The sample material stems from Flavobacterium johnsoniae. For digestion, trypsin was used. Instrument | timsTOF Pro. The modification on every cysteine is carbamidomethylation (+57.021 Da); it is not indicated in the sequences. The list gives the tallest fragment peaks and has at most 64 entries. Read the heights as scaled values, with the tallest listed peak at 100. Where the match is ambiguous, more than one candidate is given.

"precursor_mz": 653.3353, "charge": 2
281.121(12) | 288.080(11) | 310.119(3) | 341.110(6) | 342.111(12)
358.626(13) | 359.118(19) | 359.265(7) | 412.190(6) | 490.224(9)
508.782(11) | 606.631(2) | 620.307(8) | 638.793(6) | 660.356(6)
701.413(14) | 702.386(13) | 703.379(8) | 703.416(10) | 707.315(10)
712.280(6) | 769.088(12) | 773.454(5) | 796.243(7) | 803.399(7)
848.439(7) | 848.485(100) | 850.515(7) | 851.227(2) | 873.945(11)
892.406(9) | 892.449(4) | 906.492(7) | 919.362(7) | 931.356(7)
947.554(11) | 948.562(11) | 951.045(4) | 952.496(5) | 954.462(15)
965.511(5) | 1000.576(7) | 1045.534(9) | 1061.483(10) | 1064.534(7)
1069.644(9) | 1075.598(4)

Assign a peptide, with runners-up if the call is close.
DDGAVFVNEIVK
Estimated confidence: 0.99

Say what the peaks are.
y3 359.265
y6 701.413
y7 848.485
y8 947.554
y10 1075.598
b3 288.080
b4 359.118
y9-H2O 1000.576
b4-H2O 341.110
int(FVNE) 490.224
y8 isotope 948.562

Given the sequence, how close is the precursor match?
The theoretical value, m/z 653.3379, yields a relative error of -4.0 ppm.